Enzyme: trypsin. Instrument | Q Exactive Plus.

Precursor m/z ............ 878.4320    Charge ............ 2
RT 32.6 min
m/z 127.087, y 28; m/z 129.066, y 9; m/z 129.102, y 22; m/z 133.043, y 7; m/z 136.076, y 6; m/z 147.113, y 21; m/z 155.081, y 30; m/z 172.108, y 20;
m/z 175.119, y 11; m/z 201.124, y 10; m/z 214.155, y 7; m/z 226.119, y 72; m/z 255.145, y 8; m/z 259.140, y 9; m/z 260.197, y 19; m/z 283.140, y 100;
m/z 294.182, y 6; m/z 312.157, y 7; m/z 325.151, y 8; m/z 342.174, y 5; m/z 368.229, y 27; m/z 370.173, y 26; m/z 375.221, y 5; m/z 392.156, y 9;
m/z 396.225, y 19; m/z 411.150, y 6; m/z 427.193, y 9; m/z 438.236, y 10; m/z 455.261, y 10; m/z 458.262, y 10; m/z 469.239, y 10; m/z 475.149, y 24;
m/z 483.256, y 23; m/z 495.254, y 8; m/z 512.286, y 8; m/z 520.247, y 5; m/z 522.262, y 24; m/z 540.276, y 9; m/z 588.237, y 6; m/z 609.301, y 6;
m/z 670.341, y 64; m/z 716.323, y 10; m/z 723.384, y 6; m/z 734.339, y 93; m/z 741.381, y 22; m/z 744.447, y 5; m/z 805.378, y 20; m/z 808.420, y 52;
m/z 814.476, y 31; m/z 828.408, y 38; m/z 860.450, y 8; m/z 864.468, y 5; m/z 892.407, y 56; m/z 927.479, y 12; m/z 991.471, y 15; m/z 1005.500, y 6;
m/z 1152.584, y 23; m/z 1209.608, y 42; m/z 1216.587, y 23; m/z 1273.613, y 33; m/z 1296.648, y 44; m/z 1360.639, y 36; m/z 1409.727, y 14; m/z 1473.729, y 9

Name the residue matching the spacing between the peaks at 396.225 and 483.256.
Difference 87.031, in line with serine (S) (residue mass 87.032).

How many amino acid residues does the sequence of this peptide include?
The peptide has 17 residues.

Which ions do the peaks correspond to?
147.113 -> y1 | 260.197 -> y2 | 375.221 -> y3 | 522.262 -> y4 | 734.339 -> y6 | 805.378 -> y7 | 892.407 -> y8 | 991.471 -> y9 | 1216.587 -> y11 | 1273.613 -> y12 | 1360.639 -> y13 | 1473.729 -> y14 | 155.081 -> b2 | 283.140 -> b3 | 396.225 -> b4 | 483.256 -> b5 | 540.276 -> b6 | 129.102 -> y1-H2O | 458.262 -> y4-CH4SO | 670.341 -> y6-CH4SO | 716.323 -> y6-H2O | 741.381 -> y7-CH4SO | 828.408 -> y8-CH4SO | 927.479 -> y9-CH4SO | 1152.584 -> y11-CH4SO | 1209.608 -> y12-CH4SO | 1296.648 -> y13-CH4SO | 1409.727 -> y14-CH4SO | 1005.500 -> b11-NH3 | 127.087 -> a2 | 255.145 -> a3 | 368.229 -> a4 | 455.261 -> a5 | 512.286 -> a6 | 201.124 -> int IS | 226.119 -> int PQ | 370.173 -> int SGPQ | 475.149 -> int PDM(ox)D | 588.237 -> int PDM(ox)DL

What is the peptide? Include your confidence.
GPQISGPQVSAPDM(ox)DLK
How sure: 99%
Could also be: none

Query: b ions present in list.
b2, b3, b4, b5 and b6.

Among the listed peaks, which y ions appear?
y1, y2, y3, y4, y6, y7, y8, y9, y11, y12, y13 and y14.

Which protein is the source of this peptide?
AHNAK nucleoprotein (AHNAK, A0A8C0MJ24), residues 5695 to 5711.

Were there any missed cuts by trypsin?
No missed cleavages.